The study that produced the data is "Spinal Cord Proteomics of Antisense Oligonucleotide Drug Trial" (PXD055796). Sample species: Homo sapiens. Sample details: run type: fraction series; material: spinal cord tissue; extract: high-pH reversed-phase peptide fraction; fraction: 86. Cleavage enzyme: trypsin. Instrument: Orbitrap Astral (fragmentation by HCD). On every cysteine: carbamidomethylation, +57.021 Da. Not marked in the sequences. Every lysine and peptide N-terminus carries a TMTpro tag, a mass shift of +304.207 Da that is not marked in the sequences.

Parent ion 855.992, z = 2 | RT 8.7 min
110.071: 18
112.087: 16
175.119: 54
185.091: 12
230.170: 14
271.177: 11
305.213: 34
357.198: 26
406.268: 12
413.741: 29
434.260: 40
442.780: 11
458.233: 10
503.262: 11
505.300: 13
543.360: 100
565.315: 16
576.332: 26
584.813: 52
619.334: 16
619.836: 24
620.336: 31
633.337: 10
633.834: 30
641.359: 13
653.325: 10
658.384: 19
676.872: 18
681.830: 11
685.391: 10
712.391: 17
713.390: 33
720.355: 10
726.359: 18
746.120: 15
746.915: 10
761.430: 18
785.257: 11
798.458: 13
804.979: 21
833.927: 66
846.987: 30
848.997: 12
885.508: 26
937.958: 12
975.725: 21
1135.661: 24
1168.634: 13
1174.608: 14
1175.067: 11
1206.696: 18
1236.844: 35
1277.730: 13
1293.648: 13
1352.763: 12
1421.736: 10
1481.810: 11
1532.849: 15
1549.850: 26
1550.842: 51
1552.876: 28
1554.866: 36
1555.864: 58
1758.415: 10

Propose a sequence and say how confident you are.
EAAHLLNDALAIR
Assignment confidence: very high, 99%

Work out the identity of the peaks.
  110.071 immonium H
  112.087 immonium R-NH3
  175.119 y1
  271.177 y2-NH3
  305.213 intact tag
  406.268 a1
  434.260 b1
  505.300 b2
  543.360 y5
  576.332 b3
  584.813 b8(2+)
  620.336 b9(2+)
  641.359 y6-NH3
  658.384 y6
  676.872 b10(2+)
  685.391 a4
  712.391 b11(2+)
  713.390 b4
  846.987 precursor-H2O(2+)
  885.508 y8
  1135.661 y10
  1168.634 b8
  1206.696 y11
  1277.730 y12
  1352.763 b10

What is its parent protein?
Kinesin light chain 2 (KLC2, Q9H0B6), residues 258 to 270.

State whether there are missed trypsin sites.
No site was missed.

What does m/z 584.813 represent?
mz=584.813; ion=b8(2+); description=the first 8 residues (EAAHLLND), charge 2+

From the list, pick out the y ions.
y1, y5, y6, y8, y10, y11 and y12.